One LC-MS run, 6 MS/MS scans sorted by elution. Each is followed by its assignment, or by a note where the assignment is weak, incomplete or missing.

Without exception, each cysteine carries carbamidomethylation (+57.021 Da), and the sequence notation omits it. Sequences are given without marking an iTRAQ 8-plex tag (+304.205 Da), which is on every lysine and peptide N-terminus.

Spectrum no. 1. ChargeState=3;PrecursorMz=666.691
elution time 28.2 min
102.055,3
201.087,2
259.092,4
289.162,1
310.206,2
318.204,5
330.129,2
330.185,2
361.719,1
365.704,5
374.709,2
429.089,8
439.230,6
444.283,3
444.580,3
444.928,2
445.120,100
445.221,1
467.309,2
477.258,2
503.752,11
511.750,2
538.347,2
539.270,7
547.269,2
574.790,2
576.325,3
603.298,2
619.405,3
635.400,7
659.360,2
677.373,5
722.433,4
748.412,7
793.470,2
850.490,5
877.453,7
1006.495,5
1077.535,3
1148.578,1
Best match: GDVTAEEAAGASP[Oxidation]AK
Assignment confidence: 60%
Alternative assignments: another sequence or form - 40%
Precursor neutral mass: 1997.051 Da
What each peak is: 635.400 (y3), 318.204 (y3^2+), 722.433 (y4), 361.719 (y4^2+), 793.470 (y5), 850.490 (y6), 477.258 (b2), 576.325 (b3), 677.373 (b4), 748.412 (b5), 877.453 (b6), 1006.495 (b7), 1077.535 (b8), 1148.578 (b9), 659.360 (b4-H2O), 330.129 (AEE internal), 102.055 (imm(E))

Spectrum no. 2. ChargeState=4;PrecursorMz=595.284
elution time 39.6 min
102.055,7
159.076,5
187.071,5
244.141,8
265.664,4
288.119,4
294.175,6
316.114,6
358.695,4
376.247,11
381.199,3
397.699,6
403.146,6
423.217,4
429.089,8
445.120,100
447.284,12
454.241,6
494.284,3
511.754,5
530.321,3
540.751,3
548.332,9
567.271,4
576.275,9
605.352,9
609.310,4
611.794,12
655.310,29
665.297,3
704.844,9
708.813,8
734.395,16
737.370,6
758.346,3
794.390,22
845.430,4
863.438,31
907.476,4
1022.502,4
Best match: AATGEEVSAEDLGGADLH[Oxidation]CR
Assignment confidence: 30%
Alternative assignments: another sequence or form - 70%
Precursor neutral mass: 2377.107 Da
What each peak is: 665.297 (y12^2+), 708.813 (y13^2+), 758.346 (y14^2+), 376.247 (b1), 447.284 (b2), 548.332 (b3), 605.352 (b4), 734.395 (b5), 863.438 (b6), 1022.502 (b18^2+), 530.321 (b3-H2O), 845.430 (b6-H2O), 288.119 (TGE internal), 316.114 (GEE internal), 403.146 (SAED internal), 102.055 (imm(E))

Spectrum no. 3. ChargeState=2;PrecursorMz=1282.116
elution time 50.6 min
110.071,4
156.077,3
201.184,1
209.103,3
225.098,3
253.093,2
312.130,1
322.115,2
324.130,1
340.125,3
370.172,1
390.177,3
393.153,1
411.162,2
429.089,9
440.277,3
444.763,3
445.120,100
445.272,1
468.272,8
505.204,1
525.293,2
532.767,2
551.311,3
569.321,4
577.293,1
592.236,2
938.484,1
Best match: YTPSGQSGAAASESLFISN[Deamidated]HAY
Assignment confidence: 90%
Alternative assignments: none
Chemical formula: C106[13C]7H167N28[15N]O39 | Precursor neutral mass: 2562.217 Da | Order not fixed by the main ion series: P3-Q6, S7-I17, H20-Y22
What each peak is: 390.177 (y3), 505.204 (y4), 592.236 (y5), 468.272 (b1), 569.321 (b2), 938.484 (b6), 551.311 (b2-H2O), 440.277 (a1), 110.071 (imm(H))

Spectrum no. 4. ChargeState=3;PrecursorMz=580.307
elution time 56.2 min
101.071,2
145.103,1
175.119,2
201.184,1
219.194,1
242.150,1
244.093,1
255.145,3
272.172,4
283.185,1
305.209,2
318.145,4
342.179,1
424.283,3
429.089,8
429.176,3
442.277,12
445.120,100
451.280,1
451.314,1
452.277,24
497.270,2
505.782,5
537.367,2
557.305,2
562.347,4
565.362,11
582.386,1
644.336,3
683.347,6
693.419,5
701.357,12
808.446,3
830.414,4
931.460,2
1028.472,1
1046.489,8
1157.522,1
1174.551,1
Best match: not identified
Precursor neutral mass: 1737.899 Da

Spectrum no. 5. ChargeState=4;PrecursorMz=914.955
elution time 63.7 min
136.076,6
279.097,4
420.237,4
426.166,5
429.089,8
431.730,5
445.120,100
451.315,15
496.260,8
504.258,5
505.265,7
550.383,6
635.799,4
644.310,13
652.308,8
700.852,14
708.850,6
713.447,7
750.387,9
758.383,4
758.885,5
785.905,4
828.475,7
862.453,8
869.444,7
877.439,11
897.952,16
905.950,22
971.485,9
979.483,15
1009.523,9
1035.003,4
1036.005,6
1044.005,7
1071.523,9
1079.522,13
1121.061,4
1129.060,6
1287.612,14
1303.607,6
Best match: DVQNTFYDIVAEFGPM[Dioxidation]EHTQAVDYVK
Assignment confidence: 80%
Alternative assignments: another sequence or form - 20%
Precursor neutral mass: 3655.791 Da
What each peak is: 451.315 (y1), 550.383 (y2), 713.447 (y3), 828.475 (y4), 877.439 (y12^2+), 905.950 (y13^2+), 979.483 (y14^2+), 1044.005 (y15^2+), 1079.522 (y16^2+), 1129.060 (y17^2+), 420.237 (b1), 862.453 (b5), 1009.523 (b6), 1287.612 (b8), 1035.003 (y15-H2O^2+), 426.166 (FYD internal), 136.076 (imm(Y))

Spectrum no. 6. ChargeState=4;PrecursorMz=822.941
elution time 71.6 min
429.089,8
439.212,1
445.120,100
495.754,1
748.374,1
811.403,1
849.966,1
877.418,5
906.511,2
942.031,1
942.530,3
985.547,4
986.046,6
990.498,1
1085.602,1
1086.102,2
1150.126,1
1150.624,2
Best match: AEDQELESLSAIEAELEKVAHQLQ
Assignment confidence: 90%
Alternative assignments: none
Chemical formula: C128[13C]14H234N36[15N]2O50 | Precursor neutral mass: 3287.735 Da | Order not fixed by the main ion series: A1-Q4, S8-L9, E13-Q24
What each peak is: 849.966 (y12^2+), 906.511 (y13^2+), 942.031 (y14^2+), 985.547 (y15^2+), 1085.602 (y17^2+), 1150.126 (y18^2+), 748.374 (b4), 877.418 (b5), 990.498 (b6), 942.530 (y14^2+ 13C), 986.046 (y15^2+ 13C), 1086.102 (y17^2+ 13C), 1150.624 (y18^2+ 13C)

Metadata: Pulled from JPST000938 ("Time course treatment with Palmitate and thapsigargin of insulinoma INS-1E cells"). Organism: Rattus rattus. Rat INS-1E insulinoma cells were treated with palmitate or thapsigargin over a time course (0, 4, 16, 24 h) in biological duplicate, each set labelled with iTRAQ 8-plex. The study maps the beta-cell proteome response to lipotoxicity and ER stress. Conditions of this sample: material: INS-1E insulinoma cells; strain: INS-1E. Protein cleavage by trypsin. Instrument: LTQ Orbitrap Velos; fragmentation: HCD.